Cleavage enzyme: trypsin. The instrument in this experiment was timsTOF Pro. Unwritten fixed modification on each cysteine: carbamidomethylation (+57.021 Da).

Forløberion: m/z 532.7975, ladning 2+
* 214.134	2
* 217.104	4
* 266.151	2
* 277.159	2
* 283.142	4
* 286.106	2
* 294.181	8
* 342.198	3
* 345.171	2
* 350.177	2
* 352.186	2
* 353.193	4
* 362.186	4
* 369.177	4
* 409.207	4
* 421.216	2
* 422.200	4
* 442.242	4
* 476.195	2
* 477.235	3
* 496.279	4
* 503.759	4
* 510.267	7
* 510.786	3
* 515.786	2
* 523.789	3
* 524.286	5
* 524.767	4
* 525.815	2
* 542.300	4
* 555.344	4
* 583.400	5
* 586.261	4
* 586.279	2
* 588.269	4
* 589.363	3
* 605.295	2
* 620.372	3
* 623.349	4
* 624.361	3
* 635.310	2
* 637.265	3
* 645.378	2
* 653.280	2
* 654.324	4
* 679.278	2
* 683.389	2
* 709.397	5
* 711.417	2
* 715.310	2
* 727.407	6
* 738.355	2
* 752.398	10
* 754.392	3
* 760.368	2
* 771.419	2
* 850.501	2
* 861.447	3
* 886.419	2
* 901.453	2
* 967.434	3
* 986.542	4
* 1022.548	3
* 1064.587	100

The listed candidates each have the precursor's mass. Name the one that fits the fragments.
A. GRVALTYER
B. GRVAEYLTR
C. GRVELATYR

Final answer: C, GRVELATYR. Matched b and y ions per candidate: 2 for A, 2 for B and 6 for C.

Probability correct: 0.99
Fragment annotation: 510.27 is y4, 623.35 is y5, 752.40 is y6, 214.13 is b2, 442.24 is b4, 727.41 is b7, 421.22 is y3-18, 422.20 is y3-17, 709.40 is b7-18, 523.79 is parent-18^2+, 524.29 is parent-17^2+, 1064.59 is parent